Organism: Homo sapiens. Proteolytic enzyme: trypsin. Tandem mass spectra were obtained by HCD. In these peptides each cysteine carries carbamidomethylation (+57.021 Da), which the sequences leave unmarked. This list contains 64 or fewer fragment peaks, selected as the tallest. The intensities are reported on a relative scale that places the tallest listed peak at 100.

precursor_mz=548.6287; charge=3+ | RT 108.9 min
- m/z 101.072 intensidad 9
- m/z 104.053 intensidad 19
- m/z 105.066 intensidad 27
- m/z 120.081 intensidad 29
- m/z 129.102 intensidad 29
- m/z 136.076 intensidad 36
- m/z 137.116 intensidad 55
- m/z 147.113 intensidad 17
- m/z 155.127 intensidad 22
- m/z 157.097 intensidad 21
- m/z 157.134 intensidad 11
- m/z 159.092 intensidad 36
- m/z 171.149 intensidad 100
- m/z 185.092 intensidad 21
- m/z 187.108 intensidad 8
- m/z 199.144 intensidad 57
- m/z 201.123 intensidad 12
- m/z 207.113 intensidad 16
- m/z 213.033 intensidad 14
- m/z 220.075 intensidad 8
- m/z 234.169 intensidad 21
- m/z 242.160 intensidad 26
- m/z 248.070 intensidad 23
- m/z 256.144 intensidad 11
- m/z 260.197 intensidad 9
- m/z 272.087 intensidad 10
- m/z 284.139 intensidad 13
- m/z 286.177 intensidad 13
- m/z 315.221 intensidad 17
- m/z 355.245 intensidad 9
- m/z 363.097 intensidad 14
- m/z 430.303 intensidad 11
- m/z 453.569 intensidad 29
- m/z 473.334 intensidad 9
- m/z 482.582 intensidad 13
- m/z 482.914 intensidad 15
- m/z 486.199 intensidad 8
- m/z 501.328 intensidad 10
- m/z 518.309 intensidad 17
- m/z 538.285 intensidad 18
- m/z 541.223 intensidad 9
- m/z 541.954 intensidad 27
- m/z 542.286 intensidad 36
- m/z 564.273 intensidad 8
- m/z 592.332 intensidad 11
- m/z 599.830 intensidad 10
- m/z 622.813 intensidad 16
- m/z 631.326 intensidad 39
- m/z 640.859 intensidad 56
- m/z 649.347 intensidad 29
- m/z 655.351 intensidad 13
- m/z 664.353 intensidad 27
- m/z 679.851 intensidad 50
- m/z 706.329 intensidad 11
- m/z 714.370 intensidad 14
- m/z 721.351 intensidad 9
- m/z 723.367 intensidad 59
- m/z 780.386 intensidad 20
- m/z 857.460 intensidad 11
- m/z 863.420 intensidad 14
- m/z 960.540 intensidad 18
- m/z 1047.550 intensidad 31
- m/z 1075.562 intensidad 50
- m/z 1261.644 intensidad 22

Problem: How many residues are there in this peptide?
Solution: It contains 15 residues.

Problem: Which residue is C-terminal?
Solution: K, that is, lysine.

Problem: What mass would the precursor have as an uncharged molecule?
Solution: The calculation (m/z − 1.00728) × 3 returns 1642.864 Da.

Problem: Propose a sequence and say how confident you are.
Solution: VVSPWN[Deamidated]SEDAKGLIK (99%)

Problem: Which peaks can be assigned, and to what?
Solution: 129.102: y1-H2O, 147.113: y1, 159.092: imm W, 171.149: a2, 199.144: b2, 260.197: y2, 286.177: b3, 315.221: y6++, 430.303: y4, 453.569: y12+++, 482.582: y13+++, 482.914: y13+++ M+1, 486.199: internal-SPWN[Deamidated], 538.285: y10++, 622.813: y11-NH3++, 631.326: y11++, 679.851: y12++, 714.370: y13-H2O++, 723.367: y13++, 960.540: y9, 1075.562: y10, 1261.644: y11